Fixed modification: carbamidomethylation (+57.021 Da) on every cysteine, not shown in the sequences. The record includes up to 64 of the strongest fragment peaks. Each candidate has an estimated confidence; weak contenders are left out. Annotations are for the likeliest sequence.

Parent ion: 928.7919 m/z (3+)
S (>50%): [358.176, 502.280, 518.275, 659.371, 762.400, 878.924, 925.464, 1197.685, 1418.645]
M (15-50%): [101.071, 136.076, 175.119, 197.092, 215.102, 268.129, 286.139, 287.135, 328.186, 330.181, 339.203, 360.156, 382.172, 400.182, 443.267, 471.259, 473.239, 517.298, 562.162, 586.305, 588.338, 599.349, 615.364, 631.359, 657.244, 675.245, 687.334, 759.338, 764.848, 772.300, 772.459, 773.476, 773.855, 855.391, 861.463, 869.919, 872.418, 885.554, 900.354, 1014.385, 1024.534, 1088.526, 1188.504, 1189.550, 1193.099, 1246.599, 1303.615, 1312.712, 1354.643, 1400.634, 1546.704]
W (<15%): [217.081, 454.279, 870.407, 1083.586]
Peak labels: {"101.071": "imm. Q", "197.092": "b2-H2O", "215.102": "b2", "268.129": "b3-H2O", "286.139": "b3", "287.135": "internal TAN", "360.156": "internal PFD", "382.172": "b4-H2O", "400.182": "b4", "443.267": "y8^2", "473.239": "internal PFDL", "517.298": "y4", "588.338": "y5", "599.349": "y11^2", "659.371": "y6", "759.338": "b7", "772.459": "y7", "855.391": "b8-NH3", "872.418": "b8", "885.554": "y8", "1083.586": "y10-NH3", "1193.099": "y22^2", "1197.685": "y11", "1312.712": "y12"}
Proposed sequence: [Acetyl]-ATANPFDLLGDDAEDPSQLIAAEQLK
Est. probability: 90%
Also possible: none
Elemental formula: C121H190N30O45; Monoisotopic mass: 2783.3501 Da; Observed mass: 2783.354 Da; Stretches of unproven order: A1-T2, P5-D7, L9-E14, P16-Q18, E23-K26

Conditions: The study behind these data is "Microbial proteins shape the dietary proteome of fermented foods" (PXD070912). Sample details: material: tempeh; extract: SDS lysate, S-Trap tryptic peptides. Proteins were digested with trypsin. Spectra were recorded on Orbitrap Exploris 480 using HCD fragmentation.